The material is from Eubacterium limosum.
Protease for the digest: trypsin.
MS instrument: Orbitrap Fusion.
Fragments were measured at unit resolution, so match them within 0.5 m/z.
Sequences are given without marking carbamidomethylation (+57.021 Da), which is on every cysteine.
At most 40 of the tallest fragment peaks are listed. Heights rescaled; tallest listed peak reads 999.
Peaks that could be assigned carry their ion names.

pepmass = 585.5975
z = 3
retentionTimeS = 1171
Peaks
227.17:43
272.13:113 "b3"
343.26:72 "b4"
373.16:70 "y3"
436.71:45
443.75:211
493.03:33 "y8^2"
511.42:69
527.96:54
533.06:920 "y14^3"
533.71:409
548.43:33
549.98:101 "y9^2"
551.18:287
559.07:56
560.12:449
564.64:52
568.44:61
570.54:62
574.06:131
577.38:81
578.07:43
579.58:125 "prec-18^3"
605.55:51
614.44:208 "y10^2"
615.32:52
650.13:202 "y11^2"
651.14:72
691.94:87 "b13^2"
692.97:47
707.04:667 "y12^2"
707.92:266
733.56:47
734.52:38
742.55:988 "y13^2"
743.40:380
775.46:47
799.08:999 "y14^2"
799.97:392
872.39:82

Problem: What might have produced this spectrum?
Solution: SALANAENNHNMDPEK, near certain, 99%

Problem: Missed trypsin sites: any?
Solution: No, none.

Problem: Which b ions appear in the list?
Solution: b3, b4 and b13.

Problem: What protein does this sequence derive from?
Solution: Large ribosomal subunit protein uL22 (rplV, A0A0U3FCC7), residues 53 to 68.

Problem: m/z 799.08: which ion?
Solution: m/z 799.08 = y14^2; the last 14 residues (LANAENNHNMDPEK), charge 2+.